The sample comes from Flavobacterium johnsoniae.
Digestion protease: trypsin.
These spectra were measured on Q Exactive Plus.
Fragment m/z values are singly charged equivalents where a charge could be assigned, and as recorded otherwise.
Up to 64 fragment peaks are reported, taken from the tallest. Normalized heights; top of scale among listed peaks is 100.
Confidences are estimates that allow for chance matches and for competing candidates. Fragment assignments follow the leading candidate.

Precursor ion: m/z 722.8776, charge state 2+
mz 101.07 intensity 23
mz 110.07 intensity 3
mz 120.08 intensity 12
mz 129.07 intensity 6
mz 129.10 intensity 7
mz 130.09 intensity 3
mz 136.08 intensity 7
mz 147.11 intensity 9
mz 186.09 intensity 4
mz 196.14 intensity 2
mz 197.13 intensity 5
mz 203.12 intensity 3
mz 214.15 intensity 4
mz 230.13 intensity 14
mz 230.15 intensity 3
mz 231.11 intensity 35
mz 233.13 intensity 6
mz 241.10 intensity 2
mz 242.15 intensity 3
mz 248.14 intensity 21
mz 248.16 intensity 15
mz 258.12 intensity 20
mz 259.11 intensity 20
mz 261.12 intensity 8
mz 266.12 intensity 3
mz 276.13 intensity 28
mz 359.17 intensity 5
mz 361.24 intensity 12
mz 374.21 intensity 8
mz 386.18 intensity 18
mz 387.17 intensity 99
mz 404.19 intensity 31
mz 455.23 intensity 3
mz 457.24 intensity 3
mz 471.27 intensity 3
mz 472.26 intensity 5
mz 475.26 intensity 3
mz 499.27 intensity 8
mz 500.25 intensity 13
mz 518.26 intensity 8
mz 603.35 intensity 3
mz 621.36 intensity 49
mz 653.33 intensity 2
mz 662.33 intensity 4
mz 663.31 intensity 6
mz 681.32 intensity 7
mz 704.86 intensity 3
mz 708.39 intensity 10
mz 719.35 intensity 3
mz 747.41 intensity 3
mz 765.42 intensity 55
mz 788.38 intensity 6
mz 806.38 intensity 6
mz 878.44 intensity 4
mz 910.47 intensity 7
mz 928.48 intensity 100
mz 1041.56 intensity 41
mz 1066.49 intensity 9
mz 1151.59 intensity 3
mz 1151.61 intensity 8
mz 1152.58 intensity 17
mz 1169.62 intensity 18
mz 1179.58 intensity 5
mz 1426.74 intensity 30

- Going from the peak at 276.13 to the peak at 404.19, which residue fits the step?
  Measured gap 128.06 versus residue mass 128.06: a match to glutamine (Q).

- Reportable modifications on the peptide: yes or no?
  No, there is none to report.

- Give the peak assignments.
  147.11 [y_1] | 248.16 [y_2] | 361.24 [y_3] | 621.36 [y_5] | 708.39 [y_6] | 765.42 [y_7] | 928.48 [y_8] | 1041.56 [y_9] | 1169.62 [y_10] | 276.13 [b_2] | 404.19 [b_3] | 129.10 [y_1-H2O] | 130.09 [y_1-NH3] | 230.15 [y_2-H2O] | 603.35 [y_5-H2O] | 747.41 [y_7-H2O] | 374.21 [y_7-H2O 2+] | 910.47 [y_8-H2O] | 1151.61 [y_10-H2O] | 1152.58 [y_10-NH3] | 258.12 [b_2-H2O] | 259.11 [b_2-NH3] | 386.18 [b_3-H2O] | 387.17 [b_3-NH3] | 499.27 [b_4-H2O] | 500.25 [b_4-NH3] | 662.33 [b_5-H2O] | 663.31 [b_5-NH3] | 719.35 [b_6-H2O] | 806.38 [b_7-H2O] | 1066.49 [b_9-H2O] | 1179.58 [b_10-H2O] | 101.07 [a_1] | 248.14 [a_2] | 214.15 [internal-QI-CO] | 233.13 [internal-PY-CO] | 242.15 [internal-QI] | 261.12 [internal-PY] | 475.26 [internal-PYLT] | 120.08 [Imm-F] | 136.08 [Imm-Y]

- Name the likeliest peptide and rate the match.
  QFQIYGSPYLTK
Confidence in the match: confident

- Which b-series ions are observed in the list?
  b2 and b3.

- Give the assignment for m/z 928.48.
  It is y_8 at m/z 928.48: the last 8 residues (YGSPYLTK), charge 1+.